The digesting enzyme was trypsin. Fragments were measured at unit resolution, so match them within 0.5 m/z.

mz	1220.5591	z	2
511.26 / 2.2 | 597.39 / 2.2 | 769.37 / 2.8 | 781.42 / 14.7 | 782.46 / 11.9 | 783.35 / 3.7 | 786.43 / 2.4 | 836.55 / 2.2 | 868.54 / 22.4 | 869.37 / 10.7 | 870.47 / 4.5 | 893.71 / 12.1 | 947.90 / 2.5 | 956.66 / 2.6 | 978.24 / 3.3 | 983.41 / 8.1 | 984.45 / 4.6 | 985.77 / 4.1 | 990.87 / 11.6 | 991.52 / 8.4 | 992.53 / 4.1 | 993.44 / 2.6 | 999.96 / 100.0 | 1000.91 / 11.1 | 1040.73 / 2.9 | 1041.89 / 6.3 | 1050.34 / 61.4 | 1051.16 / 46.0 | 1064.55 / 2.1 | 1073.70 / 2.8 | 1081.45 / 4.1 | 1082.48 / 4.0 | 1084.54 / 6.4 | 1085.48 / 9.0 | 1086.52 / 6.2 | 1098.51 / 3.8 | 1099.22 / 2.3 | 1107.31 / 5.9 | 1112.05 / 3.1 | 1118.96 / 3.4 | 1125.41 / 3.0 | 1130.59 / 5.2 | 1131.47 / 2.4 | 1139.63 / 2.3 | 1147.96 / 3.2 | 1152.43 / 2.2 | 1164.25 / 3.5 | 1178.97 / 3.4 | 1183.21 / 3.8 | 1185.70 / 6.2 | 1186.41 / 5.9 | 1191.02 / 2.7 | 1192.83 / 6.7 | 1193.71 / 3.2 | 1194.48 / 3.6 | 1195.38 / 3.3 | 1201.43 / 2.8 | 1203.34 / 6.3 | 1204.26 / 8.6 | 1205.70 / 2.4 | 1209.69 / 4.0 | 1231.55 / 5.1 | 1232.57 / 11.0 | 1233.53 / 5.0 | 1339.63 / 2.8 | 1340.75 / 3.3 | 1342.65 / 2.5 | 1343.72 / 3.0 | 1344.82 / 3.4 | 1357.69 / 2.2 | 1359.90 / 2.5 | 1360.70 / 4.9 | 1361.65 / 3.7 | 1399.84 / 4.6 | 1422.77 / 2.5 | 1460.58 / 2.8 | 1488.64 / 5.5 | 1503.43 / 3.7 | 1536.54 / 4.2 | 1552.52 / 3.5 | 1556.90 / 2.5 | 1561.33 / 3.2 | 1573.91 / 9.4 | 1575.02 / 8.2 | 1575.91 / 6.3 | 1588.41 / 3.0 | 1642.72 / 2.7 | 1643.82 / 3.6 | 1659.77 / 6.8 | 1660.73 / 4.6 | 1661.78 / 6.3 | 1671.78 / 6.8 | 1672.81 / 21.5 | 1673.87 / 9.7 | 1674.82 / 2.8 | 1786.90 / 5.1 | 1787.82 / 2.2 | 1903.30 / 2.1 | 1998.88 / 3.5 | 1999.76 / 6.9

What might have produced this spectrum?
DLITPDNPSQQFTDSPSSEFSK 99%

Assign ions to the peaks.
597.39 is y5, 769.37 is b7, 781.42 is y7, 868.54 is y8, 869.37 is y8 13C, 893.71 is y16 2+, 983.41 is y9, 984.45 is y9 13C, 1050.34 is y19 2+, 1064.55 is b10-NH3, 1084.54 is y10, 1209.69 is b11, 1231.55 is y11, 1339.63 is b12-NH3, 1342.65 is y12-NH3, 1642.72 is b15-NH3, 1659.77 is b15, 1660.73 is b15 13C, 1671.78 is y15

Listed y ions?
y5, y7, y8, y9, y10, y11, y15, y16 and y19.

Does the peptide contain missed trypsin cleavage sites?
Zero missed sites.

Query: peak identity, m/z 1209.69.
m/z 1209.69 = b11; the first 11 residues (DLITPDNPSQQ), charge 1+.

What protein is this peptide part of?
Anoctamin (A0A8W8HSI8), residues 497 to 518; it is shared, with other genes numbering 3.